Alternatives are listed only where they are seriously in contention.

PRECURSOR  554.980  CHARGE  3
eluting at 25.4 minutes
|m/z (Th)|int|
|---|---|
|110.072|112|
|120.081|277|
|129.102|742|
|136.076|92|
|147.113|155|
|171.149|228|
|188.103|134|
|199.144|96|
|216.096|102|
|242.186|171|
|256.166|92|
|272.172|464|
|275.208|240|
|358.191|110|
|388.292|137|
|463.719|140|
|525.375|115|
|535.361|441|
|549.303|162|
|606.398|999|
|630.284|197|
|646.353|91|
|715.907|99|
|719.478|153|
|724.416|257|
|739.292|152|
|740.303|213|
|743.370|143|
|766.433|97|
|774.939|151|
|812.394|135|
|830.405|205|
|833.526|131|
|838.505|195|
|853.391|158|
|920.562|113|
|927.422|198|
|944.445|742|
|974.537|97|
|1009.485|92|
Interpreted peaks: 147.113 = y1, 275.208 = y2, 388.292 = y3, 535.361 = y4, 606.398 = y5, 719.478 = y6, 833.526 = y7, 920.562 = y8, 724.416 = y12++, 774.939 = y13++, 216.096 = b2, 630.284 = b5, 743.370 = b6, 830.405 = b7, 944.445 = b8, 129.102 = y1-H2O, 715.907 = y12-NH3++, 766.433 = y13-NH3++, 812.394 = b7-H2O, 927.422 = b8-NH3, 463.719 = b8-H2O++, 188.103 = a2, 549.303 = p-NH3+++, 242.186 = internal LK, 120.081 = F immonium
Best match: NTERELSNIAFLKK
Assignment confidence: 99%
PTMs: none
Explained intensity: 73%
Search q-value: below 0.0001
Order not fixed by the main ion series: E3-E5

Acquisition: Organisms in this study: Cellulophaga lytica and Pseudosulfitobacter pseudonitzschiae. Cells harvested from RMAR agar plates, lysed in SDS/DTT buffer by sonication, digested using protein aggregation capture on microparticles; nano-LC (nLC1000) Orbitrap Exploris 480 data-dependent MS/MS, label-free quantification with MaxQuant. Recorded for this sample: material: cells from agar colonies; medium: RMAR agar (1.2% agar). Proteins were cut into peptides with trypsin. For these measurements the instrument was Orbitrap Exploris 480 and fragmentation was done by HCD.